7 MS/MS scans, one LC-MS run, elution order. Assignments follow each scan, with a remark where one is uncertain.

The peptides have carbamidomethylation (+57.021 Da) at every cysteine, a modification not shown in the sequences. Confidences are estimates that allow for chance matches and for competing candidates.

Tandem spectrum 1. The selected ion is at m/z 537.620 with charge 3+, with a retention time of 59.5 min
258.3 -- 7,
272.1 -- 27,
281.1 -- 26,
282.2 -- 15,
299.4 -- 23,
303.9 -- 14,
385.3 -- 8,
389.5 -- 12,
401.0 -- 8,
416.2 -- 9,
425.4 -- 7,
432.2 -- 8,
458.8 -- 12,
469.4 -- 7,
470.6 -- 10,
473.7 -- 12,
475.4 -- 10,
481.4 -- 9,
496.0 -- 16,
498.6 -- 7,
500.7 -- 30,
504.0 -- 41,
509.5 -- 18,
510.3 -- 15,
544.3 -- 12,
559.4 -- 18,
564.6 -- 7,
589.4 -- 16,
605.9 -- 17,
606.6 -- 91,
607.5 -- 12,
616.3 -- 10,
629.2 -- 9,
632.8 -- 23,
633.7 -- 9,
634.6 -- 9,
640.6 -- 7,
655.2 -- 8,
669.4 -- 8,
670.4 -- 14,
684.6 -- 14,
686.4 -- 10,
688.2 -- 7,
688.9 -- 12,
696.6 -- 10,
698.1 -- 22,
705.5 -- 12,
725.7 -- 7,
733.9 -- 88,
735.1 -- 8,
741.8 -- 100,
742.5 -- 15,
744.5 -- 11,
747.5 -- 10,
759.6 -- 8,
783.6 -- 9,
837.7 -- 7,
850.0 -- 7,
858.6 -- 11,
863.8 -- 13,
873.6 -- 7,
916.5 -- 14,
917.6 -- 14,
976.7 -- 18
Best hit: KSMSTVIEKPGGGYR selected as M+1
Estimated probability: 0.99
Peak annotations:
258.3 -- 7 ?,
272.1 -- 27 ?,
281.1 -- 26 ?,
282.2 -- 15 ?,
299.4 -- 23 ?,
303.9 -- 14 ?,
385.3 -- 8 ?,
389.5 -- 12 ?,
401.0 -- 8 ?,
416.2 -- 9 ?,
425.4 -- 7 b13^3,
432.2 -- 8 ?,
458.8 -- 12 ?,
469.4 -- 7 ?,
470.6 -- 10 ?,
473.7 -- 12 ?,
475.4 -- 10 ?,
481.4 -- 9 ?,
496.0 -- 16 ?,
498.6 -- 7 ?,
500.7 -- 30 ?,
504.0 -- 41 ?,
509.5 -- 18 y5,
510.3 -- 15 ?,
544.3 -- 12 ?,
559.4 -- 18 ?,
564.6 -- 7 ?,
589.4 -- 16 ?,
605.9 -- 17 ?,
606.6 -- 91 y6,
607.5 -- 12 y6 13C,
616.3 -- 10 ?,
629.2 -- 9 ?,
632.8 -- 23 y12^2,
633.7 -- 9 ?,
634.6 -- 9 b6,
640.6 -- 7 ?,
655.2 -- 8 ?,
669.4 -- 8 ?,
670.4 -- 14 ?,
684.6 -- 14 ?,
686.4 -- 10 ?,
688.2 -- 7 ?,
688.9 -- 12 ?,
696.6 -- 10 ?,
698.1 -- 22 y13^2,
705.5 -- 12 ?,
725.7 -- 7 ?,
733.9 -- 88 ?,
735.1 -- 8 ?,
741.8 -- 100 y14^2,
742.5 -- 15 ?,
744.5 -- 11 ?,
747.5 -- 10 b7,
759.6 -- 8 ?,
783.6 -- 9 ?,
837.7 -- 7 ?,
850.0 -- 7 ?,
858.6 -- 11 ?,
863.8 -- 13 y8,
873.6 -- 7 ?,
916.5 -- 14 ?,
917.6 -- 14 ?,
976.7 -- 18 y9

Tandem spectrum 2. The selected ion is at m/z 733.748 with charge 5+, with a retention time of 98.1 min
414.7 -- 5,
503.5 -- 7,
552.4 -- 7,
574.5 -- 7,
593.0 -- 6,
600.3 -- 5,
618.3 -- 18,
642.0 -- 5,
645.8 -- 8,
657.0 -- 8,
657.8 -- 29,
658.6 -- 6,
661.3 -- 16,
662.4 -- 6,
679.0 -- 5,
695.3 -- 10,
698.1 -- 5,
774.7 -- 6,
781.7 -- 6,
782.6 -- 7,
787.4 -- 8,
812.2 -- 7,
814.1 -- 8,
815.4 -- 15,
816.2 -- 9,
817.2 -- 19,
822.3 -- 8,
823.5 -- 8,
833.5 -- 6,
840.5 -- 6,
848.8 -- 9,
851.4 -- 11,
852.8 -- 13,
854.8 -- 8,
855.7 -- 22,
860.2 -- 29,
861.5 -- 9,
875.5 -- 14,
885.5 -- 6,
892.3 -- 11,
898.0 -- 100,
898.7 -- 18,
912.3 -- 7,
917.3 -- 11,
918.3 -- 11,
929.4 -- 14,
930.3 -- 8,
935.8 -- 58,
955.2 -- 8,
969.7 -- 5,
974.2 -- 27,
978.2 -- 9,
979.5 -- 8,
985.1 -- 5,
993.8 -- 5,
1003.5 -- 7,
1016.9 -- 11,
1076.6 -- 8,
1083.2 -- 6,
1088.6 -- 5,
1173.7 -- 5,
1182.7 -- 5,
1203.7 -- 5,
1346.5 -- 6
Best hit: DIANTPHELYRNNYATMRPDSTEIDQDTINR selected as M+1
Estimated probability: 0.15
Next best: DIANTPHELYRN[Deamidated]NYATMRPDSTEIDQDTINR - 0.15; DIANTPHELYRNN[Deamidated]YATMRPDSTEIDQDTINR - 0.15; DIAN[Deamidated]TPHELYRNNYATMRPDSTEIDQDTINR - 0.15
Peak annotations for the first candidate:
414.7 -- 5 ?,
503.5 -- 7 ?,
552.4 -- 7 y9^2,
574.5 -- 7 ?,
593.0 -- 6 ?,
600.3 -- 5 y5-H2O,
618.3 -- 18 y5,
642.0 -- 5 ?,
645.8 -- 8 ?,
657.0 -- 8 ?,
657.8 -- 29 ?,
658.6 -- 6 ?,
661.3 -- 16 ?,
662.4 -- 6 ?,
679.0 -- 5 ?,
695.3 -- 10 ?,
698.1 -- 5 ?,
774.7 -- 6 ?,
781.7 -- 6 ?,
782.6 -- 7 ?,
787.4 -- 8 ?,
812.2 -- 7 ?,
814.1 -- 8 ?,
815.4 -- 15 ?,
816.2 -- 9 ?,
817.2 -- 19 ?,
822.3 -- 8 ?,
823.5 -- 8 ?,
833.5 -- 6 ?,
840.5 -- 6 ?,
848.8 -- 9 ?,
851.4 -- 11 b14^2,
852.8 -- 13 ?,
854.8 -- 8 ?,
855.7 -- 22 ?,
860.2 -- 29 ?,
861.5 -- 9 y7,
875.5 -- 14 ?,
885.5 -- 6 ?,
892.3 -- 11 ?,
898.0 -- 100 ?,
898.7 -- 18 ?,
912.3 -- 7 ?,
917.3 -- 11 ?,
918.3 -- 11 ?,
929.4 -- 14 ?,
930.3 -- 8 ?,
935.8 -- 58 ?,
955.2 -- 8 ?,
969.7 -- 5 ?,
974.2 -- 27 ?,
978.2 -- 9 ?,
979.5 -- 8 ?,
985.1 -- 5 ?,
993.8 -- 5 ?,
1003.5 -- 7 ?,
1016.9 -- 11 ?,
1076.6 -- 8 ?,
1083.2 -- 6 ?,
1088.6 -- 5 ?,
1173.7 -- 5 ?,
1182.7 -- 5 ?,
1203.7 -- 5 ?,
1346.5 -- 6 ?

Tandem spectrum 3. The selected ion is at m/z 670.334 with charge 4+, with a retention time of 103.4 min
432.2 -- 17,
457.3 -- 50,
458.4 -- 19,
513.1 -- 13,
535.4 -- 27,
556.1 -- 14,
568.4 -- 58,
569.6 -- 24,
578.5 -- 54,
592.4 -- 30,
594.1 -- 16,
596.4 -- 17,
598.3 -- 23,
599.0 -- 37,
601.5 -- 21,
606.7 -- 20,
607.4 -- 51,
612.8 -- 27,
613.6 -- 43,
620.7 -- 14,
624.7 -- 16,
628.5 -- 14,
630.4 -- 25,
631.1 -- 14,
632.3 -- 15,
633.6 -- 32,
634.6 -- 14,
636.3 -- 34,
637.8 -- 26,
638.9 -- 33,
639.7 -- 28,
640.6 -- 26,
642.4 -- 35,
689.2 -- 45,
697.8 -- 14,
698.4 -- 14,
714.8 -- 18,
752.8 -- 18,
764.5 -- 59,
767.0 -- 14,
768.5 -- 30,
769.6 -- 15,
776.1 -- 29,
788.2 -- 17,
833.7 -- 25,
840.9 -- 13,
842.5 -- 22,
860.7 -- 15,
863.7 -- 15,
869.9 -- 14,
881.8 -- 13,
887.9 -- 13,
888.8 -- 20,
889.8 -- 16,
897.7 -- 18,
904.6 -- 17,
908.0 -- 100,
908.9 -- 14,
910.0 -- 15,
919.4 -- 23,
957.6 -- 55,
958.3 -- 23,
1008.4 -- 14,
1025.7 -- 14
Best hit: IHHGALVLSNLQPSDTMVTQCEAR selected as M+1
Estimated probability: 0.50
Peak annotations:
432.2 -- 17 ?,
457.3 -- 50 ?,
458.4 -- 19 ?,
513.1 -- 13 ?,
535.4 -- 27 y4,
556.1 -- 14 ?,
568.4 -- 58 ?,
569.6 -- 24 ?,
578.5 -- 54 b11^2,
592.4 -- 30 ?,
594.1 -- 16 ?,
596.4 -- 17 ?,
598.3 -- 23 ?,
599.0 -- 37 ?,
601.5 -- 21 ?,
606.7 -- 20 ?,
607.4 -- 51 ?,
612.8 -- 27 ?,
613.6 -- 43 ?,
620.7 -- 14 ?,
624.7 -- 16 ?,
628.5 -- 14 ?,
630.4 -- 25 ?,
631.1 -- 14 ?,
632.3 -- 15 ?,
633.6 -- 32 ?,
634.6 -- 14 ?,
636.3 -- 34 ?,
637.8 -- 26 ?,
638.9 -- 33 b18^3,
639.7 -- 28 ?,
640.6 -- 26 ?,
642.4 -- 35 b12^2,
689.2 -- 45 ?,
697.8 -- 14 y12^2,
698.4 -- 14 ?,
714.8 -- 18 ?,
752.8 -- 18 ?,
764.5 -- 59 y6,
767.0 -- 14 ?,
768.5 -- 30 ?,
769.6 -- 15 ?,
776.1 -- 29 ?,
788.2 -- 17 ?,
833.7 -- 25 ?,
840.9 -- 13 ?,
842.5 -- 22 b16^2,
860.7 -- 15 ?,
863.7 -- 15 ?,
869.9 -- 14 ?,
881.8 -- 13 ?,
887.9 -- 13 ?,
888.8 -- 20 ?,
889.8 -- 16 ?,
897.7 -- 18 ?,
904.6 -- 17 ?,
908.0 -- 100 b17^2,
908.9 -- 14 ?,
910.0 -- 15 ?,
919.4 -- 23 ?,
957.6 -- 55 b18^2,
958.3 -- 23 ?,
1008.4 -- 14 ?,
1025.7 -- 14 ?

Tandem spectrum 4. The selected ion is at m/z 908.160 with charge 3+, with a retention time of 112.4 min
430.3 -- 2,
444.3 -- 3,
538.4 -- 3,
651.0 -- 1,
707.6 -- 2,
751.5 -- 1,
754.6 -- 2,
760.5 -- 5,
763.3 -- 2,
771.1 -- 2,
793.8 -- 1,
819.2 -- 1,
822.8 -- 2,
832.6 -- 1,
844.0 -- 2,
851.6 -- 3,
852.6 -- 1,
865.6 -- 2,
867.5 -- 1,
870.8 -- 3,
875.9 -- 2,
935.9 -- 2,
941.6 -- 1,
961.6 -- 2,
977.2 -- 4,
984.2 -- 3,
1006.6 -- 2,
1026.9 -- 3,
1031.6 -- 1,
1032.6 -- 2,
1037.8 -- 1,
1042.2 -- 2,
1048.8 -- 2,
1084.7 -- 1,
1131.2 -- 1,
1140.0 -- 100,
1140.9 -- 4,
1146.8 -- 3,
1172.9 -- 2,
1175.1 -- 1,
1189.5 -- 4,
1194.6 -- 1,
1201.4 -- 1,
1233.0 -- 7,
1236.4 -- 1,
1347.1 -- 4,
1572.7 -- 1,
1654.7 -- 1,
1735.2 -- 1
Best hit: GLSSVPEVAEVEPSKKAEPELDLAVK selected as M+1
Estimated probability: 0.90
Peak annotations:
430.3 -- 2 ?,
444.3 -- 3 b5,
538.4 -- 3 ?,
651.0 -- 1 ?,
707.6 -- 2 ?,
751.5 -- 1 ?,
754.6 -- 2 ?,
760.5 -- 5 ?,
763.3 -- 2 ?,
771.1 -- 2 ?,
793.8 -- 1 ?,
819.2 -- 1 ?,
822.8 -- 2 ?,
832.6 -- 1 ?,
844.0 -- 2 ?,
851.6 -- 3 ?,
852.6 -- 1 ?,
865.6 -- 2 ?,
867.5 -- 1 ?,
870.8 -- 3 ?,
875.9 -- 2 ?,
935.9 -- 2 ?,
941.6 -- 1 ?,
961.6 -- 2 ?,
977.2 -- 4 y18^2,
984.2 -- 3 ?,
1006.6 -- 2 ?,
1026.9 -- 3 y19^2,
1031.6 -- 1 ?,
1032.6 -- 2 ?,
1037.8 -- 1 ?,
1042.2 -- 2 ?,
1048.8 -- 2 ?,
1084.7 -- 1 ?,
1131.2 -- 1 ?,
1140.0 -- 100 y21^2,
1140.9 -- 4 ?,
1146.8 -- 3 b22^2,
1172.9 -- 2 ?,
1175.1 -- 1 ?,
1189.5 -- 4 y22^2,
1194.6 -- 1 ?,
1201.4 -- 1 ?,
1233.0 -- 7 y23^2,
1236.4 -- 1 ?,
1347.1 -- 4 ?,
1572.7 -- 1 ?,
1654.7 -- 1 ?,
1735.2 -- 1 ?

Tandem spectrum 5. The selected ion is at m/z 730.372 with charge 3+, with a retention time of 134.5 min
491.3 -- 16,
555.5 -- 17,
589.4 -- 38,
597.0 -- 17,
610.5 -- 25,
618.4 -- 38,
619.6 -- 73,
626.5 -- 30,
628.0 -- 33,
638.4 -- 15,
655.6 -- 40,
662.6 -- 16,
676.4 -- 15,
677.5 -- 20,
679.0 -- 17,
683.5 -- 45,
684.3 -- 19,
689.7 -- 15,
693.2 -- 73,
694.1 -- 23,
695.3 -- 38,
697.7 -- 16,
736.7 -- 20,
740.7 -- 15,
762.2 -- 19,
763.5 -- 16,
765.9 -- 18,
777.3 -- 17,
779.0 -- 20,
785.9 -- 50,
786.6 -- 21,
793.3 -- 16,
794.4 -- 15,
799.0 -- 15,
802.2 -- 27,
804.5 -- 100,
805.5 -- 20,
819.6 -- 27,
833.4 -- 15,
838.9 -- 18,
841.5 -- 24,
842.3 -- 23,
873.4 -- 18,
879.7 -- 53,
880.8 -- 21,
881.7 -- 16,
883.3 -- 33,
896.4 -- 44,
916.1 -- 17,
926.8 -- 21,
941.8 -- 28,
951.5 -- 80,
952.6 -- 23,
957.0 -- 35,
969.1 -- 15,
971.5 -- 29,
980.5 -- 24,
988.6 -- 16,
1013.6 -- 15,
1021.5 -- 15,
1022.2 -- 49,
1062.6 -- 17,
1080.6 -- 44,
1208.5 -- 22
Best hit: VREQLGPVTQEFWDNLEK selected as M+1
Estimated probability: 0.80
Next best: VREQLGPVTQ[Deamidated]EFWDNLEK - 0.05
The 1 Da shift has two readings: isotope or deamidation.
Peak annotations for the first candidate:
491.3 -- 16 ?,
555.5 -- 17 ?,
589.4 -- 38 ?,
597.0 -- 17 ?,
610.5 -- 25 b11-H2O^2,
618.4 -- 38 y5,
619.6 -- 73 b11^2,
626.5 -- 30 b5,
628.0 -- 33 ?,
638.4 -- 15 ?,
655.6 -- 40 y10^2,
662.6 -- 16 ?,
676.4 -- 15 ?,
677.5 -- 20 ?,
679.0 -- 17 ?,
683.5 -- 45 b6,
684.3 -- 19 b6 13C,
689.7 -- 15 ?,
693.2 -- 73 b12^2,
694.1 -- 23 ?,
695.3 -- 38 ?,
697.7 -- 16 ?,
736.7 -- 20 ?,
740.7 -- 15 ?,
762.2 -- 19 ?,
763.5 -- 16 b7-NH3,
765.9 -- 18 ?,
777.3 -- 17 ?,
779.0 -- 20 ?,
785.9 -- 50 b13^2,
786.6 -- 21 ?,
793.3 -- 16 ?,
794.4 -- 15 ?,
799.0 -- 15 ?,
802.2 -- 27 ?,
804.5 -- 100 y6,
805.5 -- 20 y6 13C,
819.6 -- 27 ?,
833.4 -- 15 ?,
838.9 -- 18 ?,
841.5 -- 24 ?,
842.3 -- 23 ?,
873.4 -- 18 ?,
879.7 -- 53 b8,
880.8 -- 21 b8 13C,
881.7 -- 16 ?,
883.3 -- 33 ?,
896.4 -- 44 ?,
916.1 -- 17 ?,
926.8 -- 21 ?,
941.8 -- 28 ?,
951.5 -- 80 y7,
952.6 -- 23 y7 13C,
957.0 -- 35 b16^2,
969.1 -- 15 ?,
971.5 -- 29 ?,
980.5 -- 24 b9,
988.6 -- 16 ?,
1013.6 -- 15 ?,
1021.5 -- 15 b17^2,
1022.2 -- 49 ?,
1062.6 -- 17 y8-H2O,
1080.6 -- 44 y8,
1208.5 -- 22 ?

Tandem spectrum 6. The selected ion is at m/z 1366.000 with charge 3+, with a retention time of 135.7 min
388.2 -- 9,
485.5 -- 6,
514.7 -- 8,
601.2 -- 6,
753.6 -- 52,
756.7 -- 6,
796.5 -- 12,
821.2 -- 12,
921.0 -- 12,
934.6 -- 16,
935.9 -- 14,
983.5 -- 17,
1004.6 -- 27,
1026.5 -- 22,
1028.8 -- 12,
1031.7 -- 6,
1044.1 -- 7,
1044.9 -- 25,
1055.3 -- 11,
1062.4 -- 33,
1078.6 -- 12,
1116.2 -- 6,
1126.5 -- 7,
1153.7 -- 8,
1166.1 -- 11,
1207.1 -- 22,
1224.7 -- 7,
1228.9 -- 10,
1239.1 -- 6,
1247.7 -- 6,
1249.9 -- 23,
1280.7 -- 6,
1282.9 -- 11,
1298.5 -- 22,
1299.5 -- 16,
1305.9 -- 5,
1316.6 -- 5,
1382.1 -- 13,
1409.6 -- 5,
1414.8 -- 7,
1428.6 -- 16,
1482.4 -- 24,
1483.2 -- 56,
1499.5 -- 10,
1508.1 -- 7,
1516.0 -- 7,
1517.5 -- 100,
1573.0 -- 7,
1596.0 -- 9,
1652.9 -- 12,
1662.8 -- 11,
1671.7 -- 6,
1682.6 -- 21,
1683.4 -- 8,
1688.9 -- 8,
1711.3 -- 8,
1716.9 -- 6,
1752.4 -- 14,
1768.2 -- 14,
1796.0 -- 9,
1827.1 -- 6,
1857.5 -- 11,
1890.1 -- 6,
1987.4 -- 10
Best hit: ADVQMEFIQPPKEESQETPDISITPSDVTEPLPEAAR selected as M+1
Estimated probability: 0.90
Peak annotations:
388.2 -- 9 ?,
485.5 -- 6 ?,
514.7 -- 8 ?,
601.2 -- 6 ?,
753.6 -- 52 y7,
756.7 -- 6 ?,
796.5 -- 12 ?,
821.2 -- 12 b7,
921.0 -- 12 ?,
934.6 -- 16 b8,
935.9 -- 14 ?,
983.5 -- 17 y9,
1004.6 -- 27 y19^2,
1026.5 -- 22 ?,
1028.8 -- 12 ?,
1031.7 -- 6 ?,
1044.1 -- 7 ?,
1044.9 -- 25 b18^2,
1055.3 -- 11 y20^2,
1062.4 -- 33 b9,
1078.6 -- 12 ?,
1116.2 -- 6 ?,
1126.5 -- 7 ?,
1153.7 -- 8 ?,
1166.1 -- 11 ?,
1207.1 -- 22 b21^2,
1224.7 -- 7 ?,
1228.9 -- 10 ?,
1239.1 -- 6 ?,
1247.7 -- 6 ?,
1249.9 -- 23 ?,
1280.7 -- 6 ?,
1282.9 -- 11 ?,
1298.5 -- 22 ?,
1299.5 -- 16 ?,
1305.9 -- 5 ?,
1316.6 -- 5 ?,
1382.1 -- 13 ?,
1409.6 -- 5 ?,
1414.8 -- 7 ?,
1428.6 -- 16 ?,
1482.4 -- 24 ?,
1483.2 -- 56 y14,
1499.5 -- 10 ?,
1508.1 -- 7 ?,
1516.0 -- 7 ?,
1517.5 -- 100 y28^2,
1573.0 -- 7 ?,
1596.0 -- 9 y15,
1652.9 -- 12 ?,
1662.8 -- 11 b30-H2O^2,
1671.7 -- 6 b30^2,
1682.6 -- 21 y16,
1683.4 -- 8 ?,
1688.9 -- 8 ?,
1711.3 -- 8 ?,
1716.9 -- 6 ?,
1752.4 -- 14 ?,
1768.2 -- 14 b32-H2O^2 or b32-NH3^2,
1796.0 -- 9 y17,
1827.1 -- 6 ?,
1857.5 -- 11 ?,
1890.1 -- 6 b34^2,
1987.4 -- 10 ?

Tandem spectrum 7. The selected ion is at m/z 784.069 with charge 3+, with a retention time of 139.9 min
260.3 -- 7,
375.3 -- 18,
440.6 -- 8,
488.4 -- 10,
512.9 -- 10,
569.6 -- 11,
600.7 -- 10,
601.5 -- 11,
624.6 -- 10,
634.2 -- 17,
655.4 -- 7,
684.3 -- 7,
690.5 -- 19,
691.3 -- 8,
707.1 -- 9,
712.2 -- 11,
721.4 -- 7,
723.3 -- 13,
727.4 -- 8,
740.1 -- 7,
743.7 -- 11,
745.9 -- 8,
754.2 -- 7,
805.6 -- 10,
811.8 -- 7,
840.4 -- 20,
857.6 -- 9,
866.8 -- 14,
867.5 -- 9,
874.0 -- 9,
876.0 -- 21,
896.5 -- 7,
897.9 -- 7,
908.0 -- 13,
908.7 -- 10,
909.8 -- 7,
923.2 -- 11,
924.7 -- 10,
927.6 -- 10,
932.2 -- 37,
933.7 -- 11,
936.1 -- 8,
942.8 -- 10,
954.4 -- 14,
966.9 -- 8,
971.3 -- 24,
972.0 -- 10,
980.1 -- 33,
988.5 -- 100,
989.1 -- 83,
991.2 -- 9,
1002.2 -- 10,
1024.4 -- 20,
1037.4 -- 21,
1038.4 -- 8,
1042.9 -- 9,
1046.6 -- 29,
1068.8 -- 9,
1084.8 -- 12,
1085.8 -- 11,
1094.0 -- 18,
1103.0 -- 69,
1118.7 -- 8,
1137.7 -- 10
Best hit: N[Deamidated]GGHETDAQILELNQQLLDLK
Estimated probability: 0.90
Next best: NGGHETDAQ[Deamidated]ILELNQQLLDLK - 0.05
Too few site-determining ions to place the modification firmly.
Peak annotations for the first candidate:
260.3 -- 7 y2,
375.3 -- 18 y3,
440.6 -- 8 ?,
488.4 -- 10 y4,
512.9 -- 10 b10^2,
569.6 -- 11 b11^2,
600.7 -- 10 ?,
601.5 -- 11 y5,
624.6 -- 10 ?,
634.2 -- 17 b12^2,
655.4 -- 7 ?,
684.3 -- 7 a7,
690.5 -- 19 b13^2,
691.3 -- 8 ?,
707.1 -- 9 ?,
712.2 -- 11 b7,
721.4 -- 7 ?,
723.3 -- 13 ?,
727.4 -- 8 ?,
740.1 -- 7 ?,
743.7 -- 11 ?,
745.9 -- 8 y20^3,
754.2 -- 7 ?,
805.6 -- 10 ?,
811.8 -- 7 ?,
840.4 -- 20 y7-NH3,
857.6 -- 9 y7,
866.8 -- 14 ?,
867.5 -- 9 ?,
874.0 -- 9 ?,
876.0 -- 21 ?,
896.5 -- 7 ?,
897.9 -- 7 ?,
908.0 -- 13 ?,
908.7 -- 10 ?,
909.8 -- 7 ?,
923.2 -- 11 b17-H2O^2,
924.7 -- 10 ?,
927.6 -- 10 ?,
932.2 -- 37 b17^2,
933.7 -- 11 ?,
936.1 -- 8 ?,
942.8 -- 10 ?,
954.4 -- 14 ?,
966.9 -- 8 ?,
971.3 -- 24 ?,
972.0 -- 10 ?,
980.1 -- 33 ?,
988.5 -- 100 b18^2,
989.1 -- 83 ?,
991.2 -- 9 ?,
1002.2 -- 10 ?,
1024.4 -- 20 b10,
1037.4 -- 21 ?,
1038.4 -- 8 ?,
1042.9 -- 9 ?,
1046.6 -- 29 ?,
1068.8 -- 9 ?,
1084.8 -- 12 y9,
1085.8 -- 11 ?,
1094.0 -- 18 ?,
1103.0 -- 69 b20^2,
1118.7 -- 8 ?,
1137.7 -- 10 b11

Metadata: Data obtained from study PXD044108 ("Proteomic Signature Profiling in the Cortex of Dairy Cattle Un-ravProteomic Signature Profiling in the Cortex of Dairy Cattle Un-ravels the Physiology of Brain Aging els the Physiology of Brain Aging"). Sample from Bos taurus. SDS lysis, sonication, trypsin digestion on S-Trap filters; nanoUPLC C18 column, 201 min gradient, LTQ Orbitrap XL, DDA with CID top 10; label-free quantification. Conditions of this sample: material: brain cortex; health: healthy; treatment: aged (16-24 years). The sample was digested using trypsin. Fragmentation mode: CID. Fragment tolerance: 0.5 m/z.